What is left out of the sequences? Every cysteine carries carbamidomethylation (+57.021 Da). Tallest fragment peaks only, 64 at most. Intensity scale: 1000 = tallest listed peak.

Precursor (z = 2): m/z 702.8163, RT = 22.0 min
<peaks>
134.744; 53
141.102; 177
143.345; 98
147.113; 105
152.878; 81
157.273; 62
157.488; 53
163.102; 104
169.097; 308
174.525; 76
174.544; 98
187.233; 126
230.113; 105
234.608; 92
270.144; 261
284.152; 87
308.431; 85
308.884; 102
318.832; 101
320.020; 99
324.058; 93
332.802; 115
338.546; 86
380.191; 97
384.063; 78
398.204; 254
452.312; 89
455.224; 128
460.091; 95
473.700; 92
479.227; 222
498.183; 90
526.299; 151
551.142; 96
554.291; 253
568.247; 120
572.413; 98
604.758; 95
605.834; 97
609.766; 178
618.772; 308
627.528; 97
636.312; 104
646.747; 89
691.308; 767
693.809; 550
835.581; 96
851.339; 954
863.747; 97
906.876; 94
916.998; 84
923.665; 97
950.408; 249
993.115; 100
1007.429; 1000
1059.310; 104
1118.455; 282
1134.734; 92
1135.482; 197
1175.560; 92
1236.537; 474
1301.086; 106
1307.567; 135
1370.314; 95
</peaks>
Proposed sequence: PATQGVCPDCATK
Assignment confidence: very high
Mods: only the fixed ones; Molecular formula: C56H93N17O21S2; Mass error: +0.5 ppm; Neutral mass: 1403.618 Da; Order not fixed by the main ion series: P8-D9, C10-T12
Ion assignments: 1007.43 y9 | 851.34 y7 | 691.31 y6 | 693.81 parent-H2O(2+) | 1236.54 y11 | 169.10 b2 | 618.77 y11(2+) | 1118.46 y10-NH3 | 270.14 b3 | 398.20 b4 | 554.29 b6 | 950.41 y8 | 479.23 y4 | 1135.48 y10 | 609.77 y11-H2O(2+) | 141.10 a2 | 526.30 a6 | 1307.57 y12 | 455.22 b5 | 568.25 y10(2+) | 147.11 y1 | 230.11 TQ internal | 380.19 b4-H2O

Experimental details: The sample under study is from Dehalococcoides mccartyi CBDB1. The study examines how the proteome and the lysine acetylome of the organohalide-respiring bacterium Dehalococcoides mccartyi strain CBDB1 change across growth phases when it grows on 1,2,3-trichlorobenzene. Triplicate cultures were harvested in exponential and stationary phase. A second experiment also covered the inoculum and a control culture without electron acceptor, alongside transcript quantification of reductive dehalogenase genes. Sample conditions: strain: CBDB1; material: cells; medium: carbonate-buffered synthetic medium with acetate, hydrogen and 1,2,3-trichlorobenzene. Protease for the digest: trypsin.